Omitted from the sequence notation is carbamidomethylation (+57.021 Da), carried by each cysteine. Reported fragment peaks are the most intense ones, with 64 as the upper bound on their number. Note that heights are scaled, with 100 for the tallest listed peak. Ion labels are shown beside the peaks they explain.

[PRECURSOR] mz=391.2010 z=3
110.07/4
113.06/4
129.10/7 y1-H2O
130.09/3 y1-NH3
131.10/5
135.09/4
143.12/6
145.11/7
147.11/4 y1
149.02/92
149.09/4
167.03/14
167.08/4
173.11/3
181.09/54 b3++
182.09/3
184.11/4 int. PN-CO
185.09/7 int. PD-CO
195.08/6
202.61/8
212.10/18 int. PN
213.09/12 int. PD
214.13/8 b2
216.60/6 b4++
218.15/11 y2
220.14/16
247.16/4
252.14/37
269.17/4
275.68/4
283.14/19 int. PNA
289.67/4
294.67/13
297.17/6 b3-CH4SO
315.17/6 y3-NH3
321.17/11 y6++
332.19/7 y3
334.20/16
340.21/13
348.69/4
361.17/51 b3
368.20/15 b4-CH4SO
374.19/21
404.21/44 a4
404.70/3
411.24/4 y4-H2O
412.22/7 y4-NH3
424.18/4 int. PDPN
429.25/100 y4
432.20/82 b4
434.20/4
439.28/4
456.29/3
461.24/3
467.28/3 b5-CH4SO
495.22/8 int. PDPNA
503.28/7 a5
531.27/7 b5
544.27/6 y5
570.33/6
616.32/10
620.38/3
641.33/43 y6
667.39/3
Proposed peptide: RGM(ox)AVPDPNAK (confidence 99%)
Modifications: oxidation on M3 | Molecular formula: C48H82N16O16S | Theoretical neutral mass: 1170.5815 Da | Protein's organism: Physcomitrium patens | Order not shown by the fragments: R1-G2

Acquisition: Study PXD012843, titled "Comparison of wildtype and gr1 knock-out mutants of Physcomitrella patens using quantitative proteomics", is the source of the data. The sample under study is from Physcomitrium patens. For digestion, trypsin was used. Which instrument and fragmentation? Q Exactive and HCD.